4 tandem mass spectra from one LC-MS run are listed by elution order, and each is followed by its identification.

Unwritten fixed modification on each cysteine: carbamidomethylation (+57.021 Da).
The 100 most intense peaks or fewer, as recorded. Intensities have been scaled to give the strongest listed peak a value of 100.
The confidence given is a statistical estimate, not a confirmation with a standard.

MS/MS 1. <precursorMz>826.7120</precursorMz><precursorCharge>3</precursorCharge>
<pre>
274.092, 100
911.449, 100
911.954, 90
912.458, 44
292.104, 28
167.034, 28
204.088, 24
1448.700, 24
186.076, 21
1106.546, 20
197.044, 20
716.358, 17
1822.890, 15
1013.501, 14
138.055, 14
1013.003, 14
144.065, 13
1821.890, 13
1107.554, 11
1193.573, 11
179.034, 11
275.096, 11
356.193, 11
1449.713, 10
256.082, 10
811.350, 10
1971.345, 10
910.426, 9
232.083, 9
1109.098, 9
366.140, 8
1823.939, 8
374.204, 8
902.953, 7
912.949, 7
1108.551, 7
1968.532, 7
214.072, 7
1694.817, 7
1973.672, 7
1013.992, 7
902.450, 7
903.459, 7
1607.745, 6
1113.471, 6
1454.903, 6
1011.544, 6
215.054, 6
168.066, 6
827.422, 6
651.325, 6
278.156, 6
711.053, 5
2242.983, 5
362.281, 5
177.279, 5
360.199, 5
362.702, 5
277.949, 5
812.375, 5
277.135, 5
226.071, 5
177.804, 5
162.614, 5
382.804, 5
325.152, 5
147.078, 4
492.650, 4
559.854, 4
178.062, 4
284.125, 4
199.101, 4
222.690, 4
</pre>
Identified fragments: y3 360.199, y5 651.325, y6 811.350, y7 910.426, y9 1106.546, y10 1193.573, y13 1448.700, b4 374.204, b8 716.358, b11 1011.544, b4-H2O 356.193, ox HexNAc fragment 138.055, ox HexNAc fragment 144.065, ox HexNAc-2H2O 168.066, ox HexNAc-H2O 186.076, ox HexNAc 204.088, ox NeuAc-H2O 274.092, ox NeuAc 292.104, ox HexHexNAc 366.140, Y0²⁺ 911.449, Y1²⁺ 1013.003, Y0 1821.890, ox NeuAc-H2O+i 275.096, Y0²⁺+i 911.954, Y0²⁺+2i 912.458, Y1²⁺+i 1013.501, y9+i 1107.554, y9+2i 1108.551, y13+i 1449.713, Y0+i 1822.890
Interpretation: KSASPSASPVVCYQANR, carrying O-linked sugar of composition HexNAc1Hex1NeuAc1 (+656.228 Da) at an undetermined site (confidence 90%)

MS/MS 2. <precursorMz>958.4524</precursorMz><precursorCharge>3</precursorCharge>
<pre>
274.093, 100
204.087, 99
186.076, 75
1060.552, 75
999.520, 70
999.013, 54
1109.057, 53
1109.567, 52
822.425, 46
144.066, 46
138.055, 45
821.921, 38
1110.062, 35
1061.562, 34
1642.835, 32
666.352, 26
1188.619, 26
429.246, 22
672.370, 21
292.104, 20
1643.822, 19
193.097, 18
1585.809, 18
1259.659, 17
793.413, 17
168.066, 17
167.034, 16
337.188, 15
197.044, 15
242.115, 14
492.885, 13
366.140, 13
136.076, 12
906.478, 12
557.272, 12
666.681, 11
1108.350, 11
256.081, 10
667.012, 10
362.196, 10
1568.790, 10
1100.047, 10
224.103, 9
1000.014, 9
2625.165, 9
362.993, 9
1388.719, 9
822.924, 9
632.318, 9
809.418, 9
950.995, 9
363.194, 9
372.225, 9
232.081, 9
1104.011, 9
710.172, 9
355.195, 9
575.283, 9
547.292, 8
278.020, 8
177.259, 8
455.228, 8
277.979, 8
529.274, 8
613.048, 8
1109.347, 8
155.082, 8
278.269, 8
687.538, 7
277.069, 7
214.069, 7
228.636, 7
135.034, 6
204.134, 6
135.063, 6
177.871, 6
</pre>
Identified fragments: y2 204.134, y4 372.225, y5 429.246, y8 672.370, y9 809.418, y10 906.478, y12 1060.552, y14 1188.619, y15 1259.659, y19 1585.809, y19²⁺ 793.413, y20 1642.835, y20²⁺ 821.921, y24²⁺ 999.013, b6 575.283, y4-NH3 355.195, y19-NH3 1568.790, b6-H2O 557.272, a2 193.097, a6 547.292, ox HexNAc fragment 138.055, ox HexNAc fragment 144.066, ox HexNAc-2H2O 168.066, ox HexNAc-H2O 186.076, ox HexNAc 204.087, ox NeuAc-H2O 274.093, ox NeuAc 292.104, ox HexHexNAc 366.140, Y0²⁺ 1109.057, internal PG 155.082, internal PGS-H2O 224.103, internal PGS 242.115, internal PTGAAG 455.228, imm. Y 136.076, y20²⁺+i 822.425, y20²⁺+2i 822.924, y24²⁺+i 999.520, y24²⁺+2i 1000.014, y12+i 1061.562, Y0²⁺+i 1109.567, Y0²⁺+2i 1110.062
Interpretation: GYPGSIGPTGAAGAPGPHGSVGPAGK and O-linked sugar of composition HexNAc1Hex1NeuAc1 (+656.228 Da), position not fixed by the fragments (confidence 90%)

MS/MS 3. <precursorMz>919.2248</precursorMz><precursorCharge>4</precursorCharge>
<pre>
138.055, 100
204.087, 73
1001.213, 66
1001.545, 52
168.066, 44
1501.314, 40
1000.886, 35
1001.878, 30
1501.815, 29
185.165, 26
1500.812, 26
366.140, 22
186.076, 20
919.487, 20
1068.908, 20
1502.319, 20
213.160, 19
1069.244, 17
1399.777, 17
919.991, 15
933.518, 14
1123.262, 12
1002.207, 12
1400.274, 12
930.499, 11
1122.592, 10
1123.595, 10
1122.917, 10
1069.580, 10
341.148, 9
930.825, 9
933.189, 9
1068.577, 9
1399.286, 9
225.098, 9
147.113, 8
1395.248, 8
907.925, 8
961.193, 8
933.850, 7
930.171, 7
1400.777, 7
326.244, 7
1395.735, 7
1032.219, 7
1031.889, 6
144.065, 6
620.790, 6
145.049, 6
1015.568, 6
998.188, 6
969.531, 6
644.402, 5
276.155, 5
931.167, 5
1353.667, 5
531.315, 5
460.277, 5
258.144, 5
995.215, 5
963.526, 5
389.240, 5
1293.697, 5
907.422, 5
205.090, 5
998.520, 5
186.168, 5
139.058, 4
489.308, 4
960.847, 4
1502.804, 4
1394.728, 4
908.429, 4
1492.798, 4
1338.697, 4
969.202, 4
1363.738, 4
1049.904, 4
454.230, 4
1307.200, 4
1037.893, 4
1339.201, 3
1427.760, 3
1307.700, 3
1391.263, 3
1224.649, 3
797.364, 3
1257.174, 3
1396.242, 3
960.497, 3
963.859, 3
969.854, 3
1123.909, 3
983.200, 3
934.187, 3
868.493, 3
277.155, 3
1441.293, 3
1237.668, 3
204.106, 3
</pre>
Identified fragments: y1 147.113, y2 276.155, y3 389.240, y4 460.277, y5 531.315, y6 644.402, y9 1015.568, b2 213.160, b3 326.244, b4 489.308, b7 868.493, y2-H2O 258.144, b18-H2O²⁺ 1068.577, a2 185.165, ox HexNAc fragment 138.055, ox HexNAc fragment 144.065, ox HexNAc-2H2O 168.066, ox HexNAc-H2O 186.076, ox HexNAc 204.087, ox HexHexNAc 366.140, Y0³⁺ 933.189, Y1³⁺ 1000.886, Y3³⁺ 1122.592, Y0²⁺ 1399.286, Y1²⁺ 1500.812, internal LY 277.155, ox HexNAc fragment+i 139.058, a2+i 186.168, ox HexNAc+i 205.090, Y0³⁺+i 933.518, Y0³⁺+2i 933.850, Y0³⁺+3i 934.187, Y1³⁺+i 1001.213, Y1³⁺+2i 1001.545, Y1³⁺+3i 1001.878, Y3³⁺+i 1122.917, Y0²⁺+i 1399.777, Y0²⁺+2i 1400.274, Y0²⁺+3i 1400.777, Y1²⁺+i 1501.314, Y1²⁺+2i 1501.815, Y1²⁺+3i 1502.319
Interpretation: LVLYLEHNLEKNSTKEEILAALEK carrying about 876 Da of N-glycan of unsettled composition (confidence 90%)

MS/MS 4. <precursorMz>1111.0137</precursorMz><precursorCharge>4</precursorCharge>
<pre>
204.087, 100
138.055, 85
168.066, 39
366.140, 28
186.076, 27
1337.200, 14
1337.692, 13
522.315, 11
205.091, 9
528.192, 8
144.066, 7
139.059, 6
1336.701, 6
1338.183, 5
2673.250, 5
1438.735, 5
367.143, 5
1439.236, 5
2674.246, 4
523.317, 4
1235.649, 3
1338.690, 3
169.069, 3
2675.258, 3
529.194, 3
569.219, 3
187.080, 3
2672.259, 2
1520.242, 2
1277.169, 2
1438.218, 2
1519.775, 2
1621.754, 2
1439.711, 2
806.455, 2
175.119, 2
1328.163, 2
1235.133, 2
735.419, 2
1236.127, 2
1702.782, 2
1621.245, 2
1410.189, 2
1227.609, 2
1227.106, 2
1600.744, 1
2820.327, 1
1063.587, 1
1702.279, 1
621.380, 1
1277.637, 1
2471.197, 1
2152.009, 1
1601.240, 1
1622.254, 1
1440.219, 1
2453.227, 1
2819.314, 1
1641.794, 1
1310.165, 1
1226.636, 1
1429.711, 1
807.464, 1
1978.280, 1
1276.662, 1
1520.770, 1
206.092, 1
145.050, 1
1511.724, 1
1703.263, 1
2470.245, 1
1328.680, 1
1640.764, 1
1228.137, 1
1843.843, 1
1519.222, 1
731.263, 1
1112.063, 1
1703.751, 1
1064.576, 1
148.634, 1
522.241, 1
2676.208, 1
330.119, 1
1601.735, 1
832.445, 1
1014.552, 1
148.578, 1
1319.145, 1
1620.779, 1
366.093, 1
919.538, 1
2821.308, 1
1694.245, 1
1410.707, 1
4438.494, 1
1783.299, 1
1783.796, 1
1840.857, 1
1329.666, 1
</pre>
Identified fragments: y1 175.119, y4 522.315, y5 621.380, y6 735.419, y7 806.455, y10 1063.587, y14-NH3 1519.775, ox HexNAc fragment 138.055, ox HexNAc fragment 144.066, ox HexNAc-2H2O 168.066, ox HexNAc-H2O 186.076, ox HexNAc 204.087, ox HexHexNAc 366.140, ox Hex2HexNAc 528.192, Y0²⁺ 1235.133, Y1²⁺ 1336.701, Y2²⁺ 1438.218, ox HexNAc fragment+i 139.059, ox HexNAc-2H2O+i 169.069, ox HexNAc-H2O+i 187.080, ox HexNAc+i 205.091, ox HexNAc+2i 206.092, ox HexHexNAc+i 367.143, y4+i 523.317, ox Hex2HexNAc+i 529.194, y7+i 807.464, Y1²⁺+i 1337.200, Y1²⁺+2i 1337.692, Y1²⁺+3i 1338.183, y14-NH3+i 1520.770
Interpretation: LGLSFNSITVMENGSLANVPHLR, glycosylated (about 1972 Da of glycan, composition uncertain) (confidence 90%)

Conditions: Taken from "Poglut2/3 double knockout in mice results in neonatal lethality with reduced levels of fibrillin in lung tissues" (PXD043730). The specimen is from Mus musculus. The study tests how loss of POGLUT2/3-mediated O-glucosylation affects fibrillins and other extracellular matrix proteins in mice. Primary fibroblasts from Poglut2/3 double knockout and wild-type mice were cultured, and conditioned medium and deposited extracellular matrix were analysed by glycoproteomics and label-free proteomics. Proteolytic enzyme: trypsin. How were the spectra acquired? On Q Exactive, using HCD.